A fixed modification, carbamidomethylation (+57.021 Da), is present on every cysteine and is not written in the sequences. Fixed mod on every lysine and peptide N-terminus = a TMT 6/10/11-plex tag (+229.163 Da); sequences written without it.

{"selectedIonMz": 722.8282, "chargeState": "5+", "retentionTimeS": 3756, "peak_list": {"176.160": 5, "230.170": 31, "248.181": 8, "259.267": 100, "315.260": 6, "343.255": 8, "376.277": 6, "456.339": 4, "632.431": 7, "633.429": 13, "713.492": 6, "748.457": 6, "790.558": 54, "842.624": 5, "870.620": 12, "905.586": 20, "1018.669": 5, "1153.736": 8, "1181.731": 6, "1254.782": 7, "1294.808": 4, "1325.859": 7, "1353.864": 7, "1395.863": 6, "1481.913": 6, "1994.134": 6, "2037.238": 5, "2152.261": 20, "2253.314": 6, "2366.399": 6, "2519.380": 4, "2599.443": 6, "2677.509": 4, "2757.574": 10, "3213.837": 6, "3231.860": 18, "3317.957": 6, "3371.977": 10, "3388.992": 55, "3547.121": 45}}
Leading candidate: LIGKPGETVQM(+15.99)KDDTLYINGKK
Match probability: 90%
Lower-ranked matches: none found
Theoretical neutral mass: 3609.1190 Da
Intensity explained: 36%
Backbone bonds with an ion: 9 of 21
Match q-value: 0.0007
Protein match: Signal peptidase I T (sipT, P71013)
Precursor neutral mass: 3609.105 Da
Annotated peaks: [(230.170, "cleaved tag"), (315.260, "a1"), (343.255, "b1"), (376.277, "y1"), (456.339, "b2"), (790.558, "y3"), (842.624, "a4"), (870.620, "b4"), (1153.736, "b7"), (1254.782, "b8"), (1325.859, "a9"), (1353.864, "b9"), (1481.913, "b10"), (2037.238, "b13-CH4SO"), (2152.261, "b14-CH4SO"), (2253.314, "b15-CH4SO"), (2366.399, "b16-CH4SO")]

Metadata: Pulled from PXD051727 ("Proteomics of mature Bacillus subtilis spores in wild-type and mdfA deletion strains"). The sample was obtained from Bacillus subtilis PY79. Experimental condition: strain: PY79; material: mature spores; extract: high pH reversed-phase peptide fraction; fraction: 6. enzyme=trypsin. Instrument = Orbitrap Fusion.